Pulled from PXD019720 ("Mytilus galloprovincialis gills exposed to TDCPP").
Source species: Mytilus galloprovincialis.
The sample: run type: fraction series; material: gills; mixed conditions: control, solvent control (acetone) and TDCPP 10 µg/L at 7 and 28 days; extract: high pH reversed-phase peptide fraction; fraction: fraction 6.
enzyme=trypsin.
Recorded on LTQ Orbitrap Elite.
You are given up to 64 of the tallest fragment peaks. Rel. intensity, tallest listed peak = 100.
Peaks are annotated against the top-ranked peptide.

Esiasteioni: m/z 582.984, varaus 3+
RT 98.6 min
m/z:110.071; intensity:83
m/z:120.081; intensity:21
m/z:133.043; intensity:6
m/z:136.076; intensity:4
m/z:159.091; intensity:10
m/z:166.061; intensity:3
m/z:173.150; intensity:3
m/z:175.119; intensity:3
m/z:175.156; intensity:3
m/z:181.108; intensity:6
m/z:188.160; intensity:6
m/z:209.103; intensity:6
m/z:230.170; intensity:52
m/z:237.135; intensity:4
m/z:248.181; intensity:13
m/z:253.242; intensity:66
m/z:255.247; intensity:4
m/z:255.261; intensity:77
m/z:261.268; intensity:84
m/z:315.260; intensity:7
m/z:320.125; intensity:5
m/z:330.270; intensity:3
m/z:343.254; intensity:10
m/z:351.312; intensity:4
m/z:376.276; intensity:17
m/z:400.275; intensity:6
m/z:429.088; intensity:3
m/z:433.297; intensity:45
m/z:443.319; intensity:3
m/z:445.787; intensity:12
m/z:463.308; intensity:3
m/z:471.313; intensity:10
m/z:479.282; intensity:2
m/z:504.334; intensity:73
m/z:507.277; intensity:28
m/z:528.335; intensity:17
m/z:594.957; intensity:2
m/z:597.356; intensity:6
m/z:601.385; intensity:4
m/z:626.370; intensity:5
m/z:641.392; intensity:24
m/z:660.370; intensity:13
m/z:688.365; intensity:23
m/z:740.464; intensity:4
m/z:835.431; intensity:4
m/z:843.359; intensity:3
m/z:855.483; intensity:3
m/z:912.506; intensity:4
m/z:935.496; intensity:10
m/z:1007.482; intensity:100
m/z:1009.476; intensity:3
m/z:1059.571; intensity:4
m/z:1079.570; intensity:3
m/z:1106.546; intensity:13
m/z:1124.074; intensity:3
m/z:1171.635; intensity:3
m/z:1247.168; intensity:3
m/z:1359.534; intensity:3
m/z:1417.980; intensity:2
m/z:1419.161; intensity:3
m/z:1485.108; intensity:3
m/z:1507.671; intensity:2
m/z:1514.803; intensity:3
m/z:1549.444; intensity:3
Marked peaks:
| m/z | ion |
|---|---|
| 376.276 | y1 |
| 433.297 | y2 |
| 504.334 | y3 |
| 641.392 | y4 |
| 740.464 | y5 |
| 855.483 | y6 |
| 912.506 | y7 |
| 1059.571 | y8 |
| 343.254 | b1 |
| 400.275 | b2 |
| 471.313 | b3 |
| 528.335 | b4 |
| 688.365 | b5 |
| 835.431 | b6 |
| 1007.482 | b8 |
| 1106.546 | b9 |
| 315.260 | a1 |
| 443.319 | a3 |
| 660.370 | a5 |
| 181.108 | int. HA-CO |
| 209.103 | int. HA |
| 237.135 | int. VH |
| 320.125 | int. FGD |
| 110.071 | H immonium |
| 120.081 | F immonium |
| 133.043 | C(cam) immonium |
| 230.170 | intact tag |
Top hit: [+229.1629]-LGAGC[+57.0215]FGDVHAGK[+229.1629]
Probability: 99%
Explained intensity: 59%
Cleavages seen: 12 of 12
From protein: Tyrosine-protein kinase (MGAL_10B062875, A0A8B6HGT8)
Species: Mytilus galloprovincialis
Stretches of unproven order: none